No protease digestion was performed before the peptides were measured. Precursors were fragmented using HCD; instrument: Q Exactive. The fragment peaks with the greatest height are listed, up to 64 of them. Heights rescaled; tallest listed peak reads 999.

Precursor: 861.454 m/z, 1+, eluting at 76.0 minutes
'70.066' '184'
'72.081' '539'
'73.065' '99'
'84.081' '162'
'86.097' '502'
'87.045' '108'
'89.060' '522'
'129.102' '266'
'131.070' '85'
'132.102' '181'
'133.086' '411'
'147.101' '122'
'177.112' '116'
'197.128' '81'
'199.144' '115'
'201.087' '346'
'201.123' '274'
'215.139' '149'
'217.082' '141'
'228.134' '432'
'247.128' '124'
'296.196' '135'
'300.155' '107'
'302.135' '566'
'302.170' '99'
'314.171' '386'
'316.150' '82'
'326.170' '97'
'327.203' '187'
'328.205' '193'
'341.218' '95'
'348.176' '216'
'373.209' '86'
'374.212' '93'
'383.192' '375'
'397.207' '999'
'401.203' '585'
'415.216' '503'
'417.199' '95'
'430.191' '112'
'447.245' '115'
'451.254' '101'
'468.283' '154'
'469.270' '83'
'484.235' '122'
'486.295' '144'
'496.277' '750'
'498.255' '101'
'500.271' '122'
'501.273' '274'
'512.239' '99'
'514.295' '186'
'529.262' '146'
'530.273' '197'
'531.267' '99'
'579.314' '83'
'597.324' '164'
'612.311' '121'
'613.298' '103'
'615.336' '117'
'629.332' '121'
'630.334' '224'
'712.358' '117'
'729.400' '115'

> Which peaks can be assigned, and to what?
397.207 b4-H2O | 496.277 b5-H2O | 72.081 imm. V | 415.216 b4 | 86.097 imm. L/I | 314.171 b3 | 201.087 b2 | 348.176 y3 | 132.102 y1 | 597.324 b6-H2O | 247.128 y2 | 615.336 b6 | 712.358 b7-H2O | 447.245 y4 | 302.170 internal TVT | 417.199 internal TVTD | 316.150 internal VTD

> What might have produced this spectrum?
#1 AELTVTDL - high, 98%

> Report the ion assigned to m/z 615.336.
Peak at m/z 615.336, assigned b6: the first 6 residues (AELTVT), charge 1+.

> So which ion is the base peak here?
The peak at m/z 397.207 belongs to b4-H2O, i.e. the first 4 residues (AELT), charge 1+ after loss of water.